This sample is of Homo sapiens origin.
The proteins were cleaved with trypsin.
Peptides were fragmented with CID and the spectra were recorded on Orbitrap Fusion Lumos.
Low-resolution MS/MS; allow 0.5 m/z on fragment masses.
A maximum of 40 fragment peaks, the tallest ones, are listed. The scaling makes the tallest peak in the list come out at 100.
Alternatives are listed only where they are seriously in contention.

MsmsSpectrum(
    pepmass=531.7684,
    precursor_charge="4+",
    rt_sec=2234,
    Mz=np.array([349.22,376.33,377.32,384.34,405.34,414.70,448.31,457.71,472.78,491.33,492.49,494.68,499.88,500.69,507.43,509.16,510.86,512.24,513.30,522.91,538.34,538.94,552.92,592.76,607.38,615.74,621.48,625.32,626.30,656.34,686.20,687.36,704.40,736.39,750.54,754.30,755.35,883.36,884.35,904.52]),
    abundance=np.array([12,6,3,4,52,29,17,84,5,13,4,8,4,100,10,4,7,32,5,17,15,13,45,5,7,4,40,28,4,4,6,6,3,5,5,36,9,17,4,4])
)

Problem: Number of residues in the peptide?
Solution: Residue count: 16.

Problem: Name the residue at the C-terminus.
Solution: R, that is, arginine.

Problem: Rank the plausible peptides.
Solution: (+229.16)-RPLGFGSC(+57.02)HEELYSSR, probability 99%

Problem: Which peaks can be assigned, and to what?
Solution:
mz,ion
349.22,y3
414.70,b9 3+
457.71,b10 3+
472.78,b7 2+
491.33,y12 3+
500.69,b11 3+
510.86,y8 2+
512.24,y4
513.30,y4 13C
538.34,b12 3+
552.92,b8 2+
607.38,y5-H2O
621.48,b9 2+
625.32,y5
626.30,y5 13C
750.54,b11 2+
754.30,y6
755.35,y6 13C
883.36,y7
884.35,y7 13C

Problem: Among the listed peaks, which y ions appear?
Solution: y3, y4, y5, y6, y7, y8 and y12.